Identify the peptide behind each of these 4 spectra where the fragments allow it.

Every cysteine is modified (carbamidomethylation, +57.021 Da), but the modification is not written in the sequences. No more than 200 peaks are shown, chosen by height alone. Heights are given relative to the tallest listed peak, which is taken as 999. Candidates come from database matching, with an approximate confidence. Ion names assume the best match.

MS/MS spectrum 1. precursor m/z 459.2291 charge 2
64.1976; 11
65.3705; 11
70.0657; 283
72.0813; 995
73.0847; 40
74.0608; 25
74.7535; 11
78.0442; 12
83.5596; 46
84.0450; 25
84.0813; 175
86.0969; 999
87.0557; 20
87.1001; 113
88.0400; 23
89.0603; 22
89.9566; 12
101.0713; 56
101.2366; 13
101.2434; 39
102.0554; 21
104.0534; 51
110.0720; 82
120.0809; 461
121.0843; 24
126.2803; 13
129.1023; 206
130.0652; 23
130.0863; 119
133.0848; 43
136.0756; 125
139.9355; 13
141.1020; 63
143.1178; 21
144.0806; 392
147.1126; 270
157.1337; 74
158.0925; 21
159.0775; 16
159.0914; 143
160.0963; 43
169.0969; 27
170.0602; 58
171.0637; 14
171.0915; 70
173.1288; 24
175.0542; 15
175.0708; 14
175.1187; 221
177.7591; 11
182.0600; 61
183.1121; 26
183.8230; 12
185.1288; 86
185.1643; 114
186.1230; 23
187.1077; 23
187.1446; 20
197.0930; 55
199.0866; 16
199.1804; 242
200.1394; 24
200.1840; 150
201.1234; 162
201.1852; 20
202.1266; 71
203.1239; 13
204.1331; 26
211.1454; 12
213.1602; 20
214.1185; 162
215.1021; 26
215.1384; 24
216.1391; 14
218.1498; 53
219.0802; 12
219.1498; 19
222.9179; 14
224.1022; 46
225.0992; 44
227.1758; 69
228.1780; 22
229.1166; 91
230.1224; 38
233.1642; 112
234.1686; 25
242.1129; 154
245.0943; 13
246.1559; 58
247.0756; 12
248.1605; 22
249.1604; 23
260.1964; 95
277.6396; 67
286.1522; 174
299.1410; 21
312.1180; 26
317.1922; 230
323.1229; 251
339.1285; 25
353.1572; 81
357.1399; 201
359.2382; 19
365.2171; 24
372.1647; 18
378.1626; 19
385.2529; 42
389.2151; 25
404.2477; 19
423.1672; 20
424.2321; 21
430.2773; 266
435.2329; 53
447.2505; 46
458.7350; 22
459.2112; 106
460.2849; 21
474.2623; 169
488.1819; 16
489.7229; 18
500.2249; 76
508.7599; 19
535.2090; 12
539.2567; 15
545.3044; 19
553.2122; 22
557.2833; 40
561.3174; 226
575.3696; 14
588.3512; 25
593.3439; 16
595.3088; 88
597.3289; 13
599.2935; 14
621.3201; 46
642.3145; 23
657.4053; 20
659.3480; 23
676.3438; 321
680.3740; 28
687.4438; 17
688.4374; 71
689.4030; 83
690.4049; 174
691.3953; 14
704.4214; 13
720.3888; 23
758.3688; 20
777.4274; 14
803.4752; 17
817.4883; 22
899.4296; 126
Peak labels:
* 175.1187 = y1 +R
* 246.1559 = y2 +A
* 317.1922 = y3 +A
* 430.2773 = y4 +I
* 561.3174 = y5 +M
* 676.3438 = y6 +D
* 242.1129 = b2 +[Formyl]-NV
* 357.1399 = b3 +D
* 488.1819 = b4 +M
* 158.0925 = y1-NH3
* 224.1022 = b2-H2O
* 339.1285 = b3-H2O
* 214.1185 = a2
* 72.0813 = imm. V
* 86.0969 = imm. L/I
* 87.0557 = imm. N
* 88.0400 = imm. D
* 104.0534 = imm. M
* 73.0847 = imm. V isotope
* 87.1001 = imm. L/I isotope
First choice: [Formyl]-NVDMIAAR
Chance of being right: 85%
Other contenders: none
Elemental formula: C37H64N12O13S | Monoisotopic mass: 916.4437 Da | Mass error: -0.0 ppm | Explained intensity: 36%

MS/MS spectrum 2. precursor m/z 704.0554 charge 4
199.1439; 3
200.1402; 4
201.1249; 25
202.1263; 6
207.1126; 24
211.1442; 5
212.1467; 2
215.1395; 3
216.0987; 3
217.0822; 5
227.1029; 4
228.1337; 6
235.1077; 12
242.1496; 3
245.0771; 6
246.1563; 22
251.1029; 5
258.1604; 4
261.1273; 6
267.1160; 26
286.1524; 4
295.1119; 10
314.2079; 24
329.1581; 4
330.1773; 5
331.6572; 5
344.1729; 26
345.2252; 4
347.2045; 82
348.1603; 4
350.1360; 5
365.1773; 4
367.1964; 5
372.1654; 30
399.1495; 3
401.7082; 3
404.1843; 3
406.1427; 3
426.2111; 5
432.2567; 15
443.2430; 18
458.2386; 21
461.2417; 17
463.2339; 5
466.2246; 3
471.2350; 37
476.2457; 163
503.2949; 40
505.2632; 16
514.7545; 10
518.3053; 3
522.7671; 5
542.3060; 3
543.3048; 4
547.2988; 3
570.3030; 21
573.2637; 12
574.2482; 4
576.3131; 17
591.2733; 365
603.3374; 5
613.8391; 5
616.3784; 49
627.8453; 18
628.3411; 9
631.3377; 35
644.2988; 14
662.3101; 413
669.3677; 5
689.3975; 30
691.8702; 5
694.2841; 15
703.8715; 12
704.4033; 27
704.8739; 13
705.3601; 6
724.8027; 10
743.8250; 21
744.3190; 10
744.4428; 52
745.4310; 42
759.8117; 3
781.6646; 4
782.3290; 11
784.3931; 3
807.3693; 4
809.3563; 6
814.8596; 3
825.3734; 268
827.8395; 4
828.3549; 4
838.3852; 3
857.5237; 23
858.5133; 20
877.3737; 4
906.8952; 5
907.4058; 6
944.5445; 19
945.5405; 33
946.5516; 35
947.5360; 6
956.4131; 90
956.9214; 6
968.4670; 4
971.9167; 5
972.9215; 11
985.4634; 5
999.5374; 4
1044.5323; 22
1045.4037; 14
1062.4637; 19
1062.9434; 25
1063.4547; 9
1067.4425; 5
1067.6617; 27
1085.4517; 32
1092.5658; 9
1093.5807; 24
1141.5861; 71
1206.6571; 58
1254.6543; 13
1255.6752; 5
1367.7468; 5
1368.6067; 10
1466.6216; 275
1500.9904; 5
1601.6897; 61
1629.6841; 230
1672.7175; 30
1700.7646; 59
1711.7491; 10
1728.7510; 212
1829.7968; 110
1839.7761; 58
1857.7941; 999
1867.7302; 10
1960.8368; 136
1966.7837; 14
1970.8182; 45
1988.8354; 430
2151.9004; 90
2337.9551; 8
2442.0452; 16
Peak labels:
* 246.1563 = y2 +AR
* 347.2045 = y3 +T
* 476.2457 = y4 +E
* 591.2733 = y5 +D
* 662.3101 = y6 +A
* 331.6572 = y6++
* 825.3734 = y7 +Y
* 956.4131 = y8 +M
* 1085.4517 = y9 +E
* 2442.0452 = y21
* 372.1654 = b4
* 471.2350 = b5 +V
* 570.3030 = b6 +V
* 669.3677 = b7 +V
* 784.3931 = b8 +D
* 1466.6216 = b14
* 1629.6841 = b15 +Y
* 1728.7510 = b16 +V
* 1857.7941 = b17 +E
* 1988.8354 = b18 +M
* 2151.9004 = b19 +Y
* 2337.9551 = b21 +AD
* 330.1773 = y3-NH3
* 458.2386 = y4-H2O
* 573.2637 = y5-H2O
* 574.2482 = y5-NH3
* 644.2988 = y6-H2O
* 807.3693 = y7-H2O
* 404.1843 = y7-H2O++
* 1067.4425 = y9-H2O
* 1839.7761 = b17-H2O
* 1970.8182 = b18-H2O
* 344.1729 = a4
* 443.2430 = a5
* 542.3060 = a6
* 1601.6897 = a15
* 1700.7646 = a16
* 1829.7968 = a17
* 1960.8368 = a18
* 199.1439 = VV internal
* 200.1402 = IN-CO internal
* 207.1126 = YA-CO internal
* 216.0987 = SQ internal
* 217.0822 = DE-CO internal
* 228.1337 = IN internal
* 235.1077 = YA internal
* 242.1496 = QI internal
* 245.0771 = DE internal
* 258.1604 = WV-CO internal
* 267.1160 = MY-CO internal
* 286.1524 = WV internal
* 295.1119 = MY internal
* 350.1360 = YAD internal
First choice: GGAWVVVDSQINSDYVEMYADETAR with a calcium ion in place of two protons (+37.947 Da) (unlocalised)
Chance of being right: 90%
Other contenders: none

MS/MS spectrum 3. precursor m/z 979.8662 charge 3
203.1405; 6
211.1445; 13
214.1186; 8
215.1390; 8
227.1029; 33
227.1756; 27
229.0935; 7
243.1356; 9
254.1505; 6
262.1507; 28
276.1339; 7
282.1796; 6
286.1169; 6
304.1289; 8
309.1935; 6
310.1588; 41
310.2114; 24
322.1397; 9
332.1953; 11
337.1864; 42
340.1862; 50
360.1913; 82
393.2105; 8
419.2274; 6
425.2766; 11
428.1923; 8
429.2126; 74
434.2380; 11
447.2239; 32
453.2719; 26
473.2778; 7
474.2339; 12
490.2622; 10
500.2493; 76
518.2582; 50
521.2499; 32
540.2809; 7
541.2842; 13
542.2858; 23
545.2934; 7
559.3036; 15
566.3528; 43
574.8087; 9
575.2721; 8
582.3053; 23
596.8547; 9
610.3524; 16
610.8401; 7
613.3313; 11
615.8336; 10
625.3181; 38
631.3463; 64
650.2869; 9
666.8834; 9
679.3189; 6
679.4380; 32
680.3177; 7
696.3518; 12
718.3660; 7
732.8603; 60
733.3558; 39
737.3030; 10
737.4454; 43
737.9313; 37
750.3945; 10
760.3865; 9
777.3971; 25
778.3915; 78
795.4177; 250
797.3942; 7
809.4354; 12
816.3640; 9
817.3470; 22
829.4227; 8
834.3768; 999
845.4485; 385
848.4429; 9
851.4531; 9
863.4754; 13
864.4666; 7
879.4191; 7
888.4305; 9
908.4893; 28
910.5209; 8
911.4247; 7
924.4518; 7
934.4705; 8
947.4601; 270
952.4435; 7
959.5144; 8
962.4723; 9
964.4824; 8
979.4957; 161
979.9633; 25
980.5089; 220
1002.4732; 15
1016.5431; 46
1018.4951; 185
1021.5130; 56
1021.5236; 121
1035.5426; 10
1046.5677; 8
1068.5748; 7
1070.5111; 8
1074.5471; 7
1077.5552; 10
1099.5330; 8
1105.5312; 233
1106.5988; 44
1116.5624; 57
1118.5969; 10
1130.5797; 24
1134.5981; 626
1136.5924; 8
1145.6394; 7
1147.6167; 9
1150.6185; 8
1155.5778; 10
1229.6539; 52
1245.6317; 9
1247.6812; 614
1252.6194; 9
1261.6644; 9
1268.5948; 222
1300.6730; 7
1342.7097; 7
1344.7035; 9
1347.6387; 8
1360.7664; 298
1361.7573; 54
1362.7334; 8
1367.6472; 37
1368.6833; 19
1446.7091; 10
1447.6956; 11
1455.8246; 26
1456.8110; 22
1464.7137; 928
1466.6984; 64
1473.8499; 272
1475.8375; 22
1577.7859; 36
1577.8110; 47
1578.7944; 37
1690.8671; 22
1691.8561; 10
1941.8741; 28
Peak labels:
* 262.1507 = y2 +SR
* 521.2499 = y4 +MQ
* 650.2869 = y5 +E
* 834.3768 = y7 +PS
* 947.4601 = y8 +L
* 474.2339 = y8++
* 1018.4951 = y9 +A
* 1105.5312 = y10 +S
* 1268.5948 = y11 +Y
* 1464.7137 = y13 +PV
* 732.8603 = y13++
* 1577.8110 = y14 +L
* 582.3053 = b4
* 696.3518 = b5 +N
* 795.4177 = b6 +V
* 1021.5130 = b8 +PE
* 1134.5981 = b9 +L
* 1247.6812 = b10 +I
* 1360.7664 = b11 +I
* 1473.8499 = b12 +L
* 816.3640 = y7-H2O
* 817.3470 = y7-NH3
* 1446.7091 = y13-H2O
* 1447.6956 = y13-NH3
* 679.3189 = b5-NH3
* 778.3915 = b6-NH3
* 615.8336 = b10-NH3++
* 1106.5988 = a9
* 211.1445 = LP internal
* 214.1186 = NV internal
* 215.1390 = EL-CO internal
* 227.1029 = PE internal
* 227.1756 = LI internal
* 243.1356 = EL internal
* 282.1796 = ALP internal
* 304.1289 = YSA-H2O internal
* 310.2114 = LPV internal
* 322.1397 = YSA internal
* 340.1862 = PEL internal
* 360.1913 = PVY internal
* 447.2239 = PVYS internal
* 453.2719 = PELI internal
* 473.2778 = LPVY internal
* 518.2582 = PVYSA internal
* 566.3528 = PELII internal
* 631.3463 = PVYSAL internal
* 679.4380 = PELIIL internal
* 733.3558 = y13++ isotope
First choice: GLGK[Biotin]NVPELIILPVYSALPSEMQSR
Chance of being right: 60%
Other contenders: none

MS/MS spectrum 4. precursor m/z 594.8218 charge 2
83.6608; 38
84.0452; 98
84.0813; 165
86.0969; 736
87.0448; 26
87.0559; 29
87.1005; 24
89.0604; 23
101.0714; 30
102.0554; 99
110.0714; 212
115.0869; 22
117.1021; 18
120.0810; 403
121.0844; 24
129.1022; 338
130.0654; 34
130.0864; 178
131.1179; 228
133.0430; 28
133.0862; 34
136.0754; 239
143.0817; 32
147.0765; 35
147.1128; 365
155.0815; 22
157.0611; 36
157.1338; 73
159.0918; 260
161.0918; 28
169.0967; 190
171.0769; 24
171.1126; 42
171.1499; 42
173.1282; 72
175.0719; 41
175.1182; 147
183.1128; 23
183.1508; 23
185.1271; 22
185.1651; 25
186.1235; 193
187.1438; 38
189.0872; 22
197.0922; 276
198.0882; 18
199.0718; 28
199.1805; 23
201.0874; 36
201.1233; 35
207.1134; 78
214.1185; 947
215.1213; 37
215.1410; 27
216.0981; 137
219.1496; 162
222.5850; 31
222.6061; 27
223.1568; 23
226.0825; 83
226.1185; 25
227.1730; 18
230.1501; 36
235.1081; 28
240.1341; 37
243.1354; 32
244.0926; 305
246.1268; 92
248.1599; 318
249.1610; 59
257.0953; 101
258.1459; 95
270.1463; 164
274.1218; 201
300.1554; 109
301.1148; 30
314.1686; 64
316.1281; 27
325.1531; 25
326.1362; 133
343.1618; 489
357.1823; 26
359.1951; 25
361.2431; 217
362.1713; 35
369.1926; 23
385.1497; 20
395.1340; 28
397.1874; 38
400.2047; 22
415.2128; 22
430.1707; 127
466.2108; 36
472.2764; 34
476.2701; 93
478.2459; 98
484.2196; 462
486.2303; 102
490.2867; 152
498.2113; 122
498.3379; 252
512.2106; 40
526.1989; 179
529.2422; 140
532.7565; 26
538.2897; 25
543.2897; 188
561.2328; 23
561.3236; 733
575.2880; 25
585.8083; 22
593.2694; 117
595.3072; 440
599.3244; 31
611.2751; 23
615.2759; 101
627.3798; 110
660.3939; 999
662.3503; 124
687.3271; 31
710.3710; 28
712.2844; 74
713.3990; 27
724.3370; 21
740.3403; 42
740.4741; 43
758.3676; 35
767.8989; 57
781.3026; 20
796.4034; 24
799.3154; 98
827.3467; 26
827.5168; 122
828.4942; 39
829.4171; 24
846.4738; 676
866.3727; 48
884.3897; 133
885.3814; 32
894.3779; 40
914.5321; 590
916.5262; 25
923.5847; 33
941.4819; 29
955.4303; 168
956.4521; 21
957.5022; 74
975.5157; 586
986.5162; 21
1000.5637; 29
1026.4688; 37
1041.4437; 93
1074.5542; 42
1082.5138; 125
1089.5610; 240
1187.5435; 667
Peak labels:
* 147.1128 = y1 +K
* 248.1599 = y2 +T
* 361.2431 = y3 +I
* 490.2867 = y4 +E
* 561.3236 = y5 +A
* 660.3939 = y6 +V
* 846.4738 = y7 +W
* 975.5157 = y8 +E
* 1089.5610 = y9 +N
* 214.1185 = b2 +VN
* 343.1618 = b3 +E
* 529.2422 = b4 +W
* 941.4819 = b8
* 129.1022 = y1-H2O
* 130.0864 = y1-NH3
* 230.1501 = y2-H2O
* 472.2764 = y4-H2O
* 957.5022 = y8-H2O
* 197.0922 = b2-NH3
* 325.1531 = b3-H2O
* 326.1362 = b3-NH3
* 512.2106 = b4-NH3
* 186.1235 = a2
* 585.8083 = parent-H2O++
* 171.1126 = VA internal
* 187.1438 = IT-CO internal
* 201.0874 = AE internal
* 215.1410 = IT internal
* 216.0981 = NE-CO internal
* 226.0825 = NE-H2O internal
* 243.1354 = EI internal
* 244.0926 = NE internal
* 300.1554 = VAE internal
* 314.1686 = AEI internal
* 316.1281 = EW internal
* 430.1707 = NEW internal
* 84.0452 = imm. E-H2O
* 84.0813 = imm. K-NH3
* 86.0969 = imm. L/I
* 87.0559 = imm. N
* 102.0554 = imm. E
* 159.0918 = imm. W
* 87.1005 = imm. L/I isotope
* 215.1213 = b2 isotope
* 249.1610 = y2 isotope
First choice: VNEWVAEITK
Chance of being right: 90%
Other contenders: none
Elemental formula: C54H85N13O17 | Monoisotopic mass: 1187.6186 Da | Mass error: +8.7 ppm | Explained intensity: 52%

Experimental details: Biological source: Arabidopsis thaliana. Cleaved with trypsin. Instrument used: Q Exactive HF. The peak lists were processed by MaxQuant, which moves fragments of known charge to their 1+ m/z.